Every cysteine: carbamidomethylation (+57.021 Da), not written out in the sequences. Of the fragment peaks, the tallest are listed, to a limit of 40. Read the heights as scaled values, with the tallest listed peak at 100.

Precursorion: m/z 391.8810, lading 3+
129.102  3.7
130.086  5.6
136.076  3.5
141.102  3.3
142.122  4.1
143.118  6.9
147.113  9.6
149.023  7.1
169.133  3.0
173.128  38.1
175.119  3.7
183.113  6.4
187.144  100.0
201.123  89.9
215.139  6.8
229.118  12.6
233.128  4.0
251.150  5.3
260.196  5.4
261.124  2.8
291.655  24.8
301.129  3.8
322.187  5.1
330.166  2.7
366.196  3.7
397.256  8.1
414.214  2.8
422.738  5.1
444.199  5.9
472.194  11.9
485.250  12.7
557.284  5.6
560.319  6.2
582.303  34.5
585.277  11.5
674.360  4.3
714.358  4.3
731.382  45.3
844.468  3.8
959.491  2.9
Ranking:
#1 TLDLGNYHLK, firm
Modifications: none
Formula: C53H84N14O16
Calculated monoisotopic mass: 1172.6190 Da
Precursor mass error: +1.9 ppm
Matched intensity: 66%
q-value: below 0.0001
Protein match: Type A flavoprotein, putative (EHI_096710, B1N2F9)
Location: 132-141
Fragment ions: 147.11 [y1]; 260.20 [y2]; 397.26 [y3]; 560.32 [y4]; 674.36 [y5]; 731.38 [y6]; 366.20 [y6 2+]; 844.47 [y7]; 422.74 [y7 2+]; 959.49 [y8]; 215.14 [b2]; 330.17 [b3]; 129.10 [y1-H2O]; 130.09 [y1-NH3]; 714.36 [y6-NH3]; 187.14 [a2]; 201.12 [internal LD-CO]; 229.12 [internal LD]; 251.15 [internal HL]; 301.13 [internal YH]; 414.21 [internal YHL]; 472.19 [internal GNYH]; 136.08 [imm. Y]

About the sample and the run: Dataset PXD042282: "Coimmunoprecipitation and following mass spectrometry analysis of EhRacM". The sample was obtained from Entamoeba histolytica HM-1:IMSS. Sample conditions: strain: HM-1:IMSS; material: trophozoites; genotype: empty vector (pEhEx-HA mock); treatment: DSP crosslinking; medium: BIS medium; extract: anti-HA co-immunoprecipitation eluate. Digested with trypsin. Instrument = Orbitrap Fusion Lumos.